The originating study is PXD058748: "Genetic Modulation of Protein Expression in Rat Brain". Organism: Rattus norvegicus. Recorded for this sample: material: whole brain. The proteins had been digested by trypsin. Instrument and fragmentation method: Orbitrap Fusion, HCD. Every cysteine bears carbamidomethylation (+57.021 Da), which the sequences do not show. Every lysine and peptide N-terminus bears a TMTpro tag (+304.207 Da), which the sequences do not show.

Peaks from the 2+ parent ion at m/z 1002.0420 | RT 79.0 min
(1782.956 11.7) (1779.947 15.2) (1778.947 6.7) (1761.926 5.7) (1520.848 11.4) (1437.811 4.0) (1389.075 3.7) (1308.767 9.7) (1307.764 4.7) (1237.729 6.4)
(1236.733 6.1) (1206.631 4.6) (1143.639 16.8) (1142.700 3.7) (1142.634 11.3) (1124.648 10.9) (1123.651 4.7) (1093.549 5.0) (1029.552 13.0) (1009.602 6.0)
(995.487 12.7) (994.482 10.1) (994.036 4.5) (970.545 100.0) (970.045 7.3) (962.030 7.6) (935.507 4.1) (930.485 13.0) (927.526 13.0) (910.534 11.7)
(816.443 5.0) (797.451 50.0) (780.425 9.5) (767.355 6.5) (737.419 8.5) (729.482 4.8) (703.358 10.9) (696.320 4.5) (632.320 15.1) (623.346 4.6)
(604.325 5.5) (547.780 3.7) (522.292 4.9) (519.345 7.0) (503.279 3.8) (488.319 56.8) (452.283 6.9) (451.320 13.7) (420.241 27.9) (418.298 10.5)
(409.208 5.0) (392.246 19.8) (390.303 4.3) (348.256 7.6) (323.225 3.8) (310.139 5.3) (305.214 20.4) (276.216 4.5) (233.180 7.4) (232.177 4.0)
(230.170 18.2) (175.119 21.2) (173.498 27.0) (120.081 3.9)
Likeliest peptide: DM(+15.99)EALNVLPPDVLTR - 99%
Mods: oxidation on M2
Chemical formula: C81[13C]7H148N20[15N]2O28S
Precursor error: -1.8 ppm
Backbone bonds with an ion: 9 of 14
Precursor neutral mass: 2002.069 Da
Order not fixed by the main ion series: M2-E3, P9-D11, V12-T14
Peak assignments:
175.119,y1
488.319,y4
797.451,y7
910.534,y8
1009.602,y9
1123.651,y10
1236.733,y11
1307.764,y12
420.241,b1
696.320,b3
767.355,b4
994.482,b6
1093.549,b7
1206.631,b8
780.425,y7-NH3
503.279,b2-CH4SO
632.320,b3-CH4SO
703.358,b4-CH4SO
816.443,b5-CH4SO
930.485,b6-CH4SO
1029.552,b7-CH4SO
1142.634,b8-CH4SO
392.246,a1
970.045,precursor-CH4SO++
310.139,int PPD
409.208,int PPDV
522.292,int PPDVL
305.214,whole tag
1237.729,y11 M+1